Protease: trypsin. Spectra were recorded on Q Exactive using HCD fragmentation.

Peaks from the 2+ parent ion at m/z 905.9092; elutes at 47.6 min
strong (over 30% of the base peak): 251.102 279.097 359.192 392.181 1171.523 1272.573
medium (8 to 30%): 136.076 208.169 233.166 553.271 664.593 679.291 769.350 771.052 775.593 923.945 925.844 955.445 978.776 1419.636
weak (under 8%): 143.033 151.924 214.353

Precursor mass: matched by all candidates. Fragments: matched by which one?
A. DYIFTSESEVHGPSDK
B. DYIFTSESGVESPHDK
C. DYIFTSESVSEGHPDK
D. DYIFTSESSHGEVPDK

Select C (DYIFTSESVSEGHPDK). Matched b and y ion counts: 6 for A, 6 for B, 9 for C and 7 for D.

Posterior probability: 99%
Fragment ions: 136.08: immonium Y | 251.10: a2 | 279.10: b2 | 359.19: y3 | 392.18: b3 | 553.27: y5 | 769.35: y7 | 955.45: y9 | 1171.52: y11 | 1272.57: y12 | 1419.64: y13